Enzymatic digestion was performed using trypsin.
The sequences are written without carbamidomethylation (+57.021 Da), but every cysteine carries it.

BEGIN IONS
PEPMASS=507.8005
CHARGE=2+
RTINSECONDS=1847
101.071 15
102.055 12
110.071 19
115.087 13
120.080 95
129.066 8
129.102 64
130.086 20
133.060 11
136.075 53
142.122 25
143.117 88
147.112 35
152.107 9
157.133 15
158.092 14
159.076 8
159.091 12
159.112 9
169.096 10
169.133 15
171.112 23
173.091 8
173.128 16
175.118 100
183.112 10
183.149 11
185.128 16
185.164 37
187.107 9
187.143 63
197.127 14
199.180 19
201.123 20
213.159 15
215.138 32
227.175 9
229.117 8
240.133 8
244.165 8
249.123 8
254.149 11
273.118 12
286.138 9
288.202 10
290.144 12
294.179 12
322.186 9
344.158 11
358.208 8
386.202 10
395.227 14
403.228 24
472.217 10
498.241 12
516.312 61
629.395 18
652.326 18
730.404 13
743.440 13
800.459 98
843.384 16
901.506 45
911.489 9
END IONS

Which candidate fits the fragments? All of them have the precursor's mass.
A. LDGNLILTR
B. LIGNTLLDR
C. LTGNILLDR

Result: C, LTGNILLDR. Matched b and y ions per candidate: 4 for A, 6 for B and 10 for C.

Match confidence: near certain, 99%
Interpreted peaks:
175.118,y1 +R
290.144,y2 +D
403.228,y3 +L
516.312,y4 +L
629.395,y5 +I
743.440,y6 +N
800.459,y7 +G
901.506,y8 +T
215.138,b2 +LT
386.202,b4 +GN
158.092,y1-NH3
273.118,y2-NH3
197.127,b2-H2O
254.149,b3-H2O
187.143,a2
244.165,a3
358.208,a4